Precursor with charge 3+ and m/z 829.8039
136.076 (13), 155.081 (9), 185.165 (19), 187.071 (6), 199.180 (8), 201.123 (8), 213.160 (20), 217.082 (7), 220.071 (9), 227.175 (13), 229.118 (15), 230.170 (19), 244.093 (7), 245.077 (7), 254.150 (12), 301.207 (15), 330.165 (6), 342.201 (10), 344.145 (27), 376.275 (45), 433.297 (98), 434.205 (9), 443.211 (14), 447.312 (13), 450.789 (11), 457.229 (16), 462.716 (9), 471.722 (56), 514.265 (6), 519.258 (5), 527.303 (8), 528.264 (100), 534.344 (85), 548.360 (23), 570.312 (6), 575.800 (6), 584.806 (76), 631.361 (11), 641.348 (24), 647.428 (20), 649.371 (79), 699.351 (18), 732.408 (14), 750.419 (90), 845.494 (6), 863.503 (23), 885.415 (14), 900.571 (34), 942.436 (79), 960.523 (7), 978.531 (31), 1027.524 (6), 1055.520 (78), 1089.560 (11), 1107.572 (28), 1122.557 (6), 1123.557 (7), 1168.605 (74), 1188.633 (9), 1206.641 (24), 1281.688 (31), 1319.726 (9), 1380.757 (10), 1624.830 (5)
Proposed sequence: VIELNTDDLYAIVQPGVVTAK[+229.1629]
Reliability: 90%
Elemental formula: C110[13C]4H188N25[15N]O35; Monoisotopic mass: 2486.3835 Da; Mass error: +2.6 ppm; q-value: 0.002; Protein's organism: Oceanidesulfovibrio marinus; Neutral mass: 2486.390 Da
Marked peaks: imm. Y (136.076) | a2 (185.165) | b2 (213.160) | intact tag (230.170) | b3 (342.201) | y1 (376.275) | y2 (447.312) | y7 2+ (450.789) | y3 (548.360) | y4 (647.428) | y7 (900.571)

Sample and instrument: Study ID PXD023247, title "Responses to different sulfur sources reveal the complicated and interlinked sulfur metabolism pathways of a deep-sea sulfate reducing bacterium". The sample analysed here came from Oceanidesulfovibrio marinus. Conditions of this sample: run type: fraction series; strain: CS1; material: cells. The sample was digested using trypsin. MS instrument: Q Exactive Plus | fragmentation: HCD.